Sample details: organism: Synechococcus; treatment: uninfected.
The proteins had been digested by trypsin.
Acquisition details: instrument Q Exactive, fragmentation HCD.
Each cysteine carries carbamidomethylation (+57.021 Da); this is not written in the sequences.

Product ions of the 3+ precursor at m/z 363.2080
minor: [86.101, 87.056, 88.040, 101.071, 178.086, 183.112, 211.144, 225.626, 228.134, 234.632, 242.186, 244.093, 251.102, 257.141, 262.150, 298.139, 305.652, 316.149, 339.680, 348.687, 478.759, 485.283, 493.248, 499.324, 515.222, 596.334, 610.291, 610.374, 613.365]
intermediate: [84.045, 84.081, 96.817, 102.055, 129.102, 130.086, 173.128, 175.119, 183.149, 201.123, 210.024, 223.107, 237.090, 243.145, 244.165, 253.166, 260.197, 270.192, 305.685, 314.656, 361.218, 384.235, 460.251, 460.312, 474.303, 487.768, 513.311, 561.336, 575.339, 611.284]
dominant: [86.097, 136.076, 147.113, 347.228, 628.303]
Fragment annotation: 147.113 y1+ +K; 260.197 y2+ +L; 347.228 y3+ +S; 460.312 y4+ +I; 575.339 y5+ +D; 487.768 y8++ +RNE; 270.192 b2+ +LR; 384.235 b3+ +N; 257.141 b4++ +E; 628.303 b5+ +D; 314.656 b5++; 129.102 y1-H2O+; 130.086 y1-NH3+; 242.186 y2-H2O+; 478.759 y8-H2O++; 253.166 b2-NH3+; 610.291 b5-H2O+; 611.284 b5-NH3+; 305.652 b5-H2O++; 173.128 internal IS-CO; 183.112 internal IS-H2O; 201.123 internal IS; 244.093 internal NE; 298.139 internal DIS-H2O; 316.149 internal DIS; 515.222 internal RNED; 84.045 imm E-H2O; 84.081 imm K-NH3; 86.097 imm L/I; 87.056 imm N; 88.040 imm D; 102.055 imm E
Peptide: LRNEDISLK, 99%
Chemical formula: C46H82N14O16; Precursor error: -1.1 ppm; Share of listed intensity explained: 69%; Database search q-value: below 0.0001; Precursor neutral mass: 1086.602 Da